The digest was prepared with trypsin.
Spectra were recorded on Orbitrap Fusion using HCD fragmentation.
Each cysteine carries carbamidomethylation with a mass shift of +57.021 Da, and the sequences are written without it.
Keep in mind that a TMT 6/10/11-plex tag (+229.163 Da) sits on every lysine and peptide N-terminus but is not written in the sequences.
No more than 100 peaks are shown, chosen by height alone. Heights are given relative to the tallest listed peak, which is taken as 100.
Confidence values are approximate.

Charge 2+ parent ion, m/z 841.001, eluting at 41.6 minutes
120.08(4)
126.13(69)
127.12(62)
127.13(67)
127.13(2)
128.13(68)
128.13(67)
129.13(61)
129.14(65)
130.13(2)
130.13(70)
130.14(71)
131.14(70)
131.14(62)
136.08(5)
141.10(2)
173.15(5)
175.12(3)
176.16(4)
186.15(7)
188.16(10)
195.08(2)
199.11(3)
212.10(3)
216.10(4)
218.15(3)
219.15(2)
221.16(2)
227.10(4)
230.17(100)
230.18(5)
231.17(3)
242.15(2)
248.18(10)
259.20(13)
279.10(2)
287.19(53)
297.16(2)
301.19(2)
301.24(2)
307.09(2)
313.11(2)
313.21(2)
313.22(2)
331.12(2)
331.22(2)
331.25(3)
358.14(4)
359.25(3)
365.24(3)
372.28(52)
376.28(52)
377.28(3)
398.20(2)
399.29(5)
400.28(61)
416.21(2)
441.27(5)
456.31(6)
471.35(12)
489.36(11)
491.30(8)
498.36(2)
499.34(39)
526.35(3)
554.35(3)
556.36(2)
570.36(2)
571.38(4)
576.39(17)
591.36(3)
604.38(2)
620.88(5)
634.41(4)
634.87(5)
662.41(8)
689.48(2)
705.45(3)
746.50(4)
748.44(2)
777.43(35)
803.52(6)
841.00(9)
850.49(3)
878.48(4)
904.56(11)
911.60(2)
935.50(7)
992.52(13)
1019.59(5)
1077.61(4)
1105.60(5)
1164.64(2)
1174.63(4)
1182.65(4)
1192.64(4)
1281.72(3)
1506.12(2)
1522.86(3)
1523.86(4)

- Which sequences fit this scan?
  GIVYDTGGLSIK, very strong

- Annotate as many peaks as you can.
  - whole tag, 230.17
- reporter ion, 130.14
- reporter ion, 130.13
- reporter ion, 131.14
- reporter ion, 126.13
- reporter ion, 128.13
- reporter ion, 128.13
- reporter ion, 127.13
- reporter ion, 129.14
- reporter ion, 131.14
- reporter ion, 127.12
- b2, 400.28
- reporter ion, 129.13
- b1, 287.19
- y1, 376.28
- a2, 372.28
- b3, 499.34
- b5, 777.43
- y3, 576.39
- b8, 992.52
- a1, 259.20
- a3, 471.35
- y2, 489.36
- y7, 904.56
- precursor 2+, 841.00
- b4, 662.41
- b7, 935.50
- y6, 803.52
- b9, 1105.60
- imm. Y, 136.08
- y8, 1019.59
- y5, 746.50
- b6, 878.48
- a4, 634.41
- b10, 1192.64
- b10-H2O, 1174.63
- TGG internal, 216.10
- y9, 1182.65
- a9, 1077.61
- y1-NH3, 359.25
- y10, 1281.72
- whole tag isotope, 231.17
- y1 isotope, 377.28
- a6, 850.49
- reporter ion, 127.13
- y4, 689.48
- DTGG internal, 331.12
- YD internal, 279.10
- y9-H2O, 1164.64
- reporter ion, 130.13

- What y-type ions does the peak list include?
  y1, y2, y3, y4, y5, y6, y7, y8, y9 and y10.

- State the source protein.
  Aminopeptidase-like 1 (Npepl1, A0A8I5Y6D5), residues 261 to 272.